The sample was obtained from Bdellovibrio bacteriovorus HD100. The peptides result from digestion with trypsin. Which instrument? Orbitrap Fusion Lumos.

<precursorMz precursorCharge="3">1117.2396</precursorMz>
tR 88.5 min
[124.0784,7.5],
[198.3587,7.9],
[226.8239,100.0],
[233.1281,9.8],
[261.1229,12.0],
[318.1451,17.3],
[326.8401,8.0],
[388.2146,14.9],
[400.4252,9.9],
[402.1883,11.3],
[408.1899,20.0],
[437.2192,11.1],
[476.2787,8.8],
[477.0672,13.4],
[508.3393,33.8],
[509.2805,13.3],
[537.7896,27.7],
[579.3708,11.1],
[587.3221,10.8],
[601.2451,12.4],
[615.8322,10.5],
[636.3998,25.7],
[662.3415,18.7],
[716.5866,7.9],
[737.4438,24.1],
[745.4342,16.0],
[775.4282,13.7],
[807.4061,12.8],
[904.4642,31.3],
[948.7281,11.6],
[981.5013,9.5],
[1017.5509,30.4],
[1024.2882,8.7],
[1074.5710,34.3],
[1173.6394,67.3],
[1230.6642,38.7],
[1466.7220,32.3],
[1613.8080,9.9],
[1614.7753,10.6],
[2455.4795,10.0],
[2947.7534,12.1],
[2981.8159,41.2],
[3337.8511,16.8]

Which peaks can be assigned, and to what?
{"int(PY-CO)": 233.1281, "int(PY)": 261.1229, "int(GPY)": 318.1451, "int(PYF)": 408.1899, "b2": 476.2787, "y2": 508.3393, "y3": 579.3708, "int(PTASED)": 601.2451, "y4": 636.3998, "b4": 662.3415, "y5": 737.4438, "b5": 775.4282, "y13²⁺": 807.4061, "b6": 904.4642, "y7": 981.5013, "b7": 1017.5509, "b8": 1074.5710, "b9": 1173.6394, "b10": 1230.6642, "y12": 1466.7220, "y13": 1613.8080}

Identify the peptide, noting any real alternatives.
[TMTpro]-GNEGLELGVGPYFVFPTASEDETGAGK[TMTpro] (0.99)

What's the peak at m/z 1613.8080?
The signal at m/z 1613.8080 is annotated y13: the last 13 residues (FPTASEDETGAGK), charge 1+.

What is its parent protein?
Neuromedin U (Bd3607, Q6MHE2), residues 113 to 139.

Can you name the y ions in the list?
y2, y3, y4, y5, y7, y12 and y13.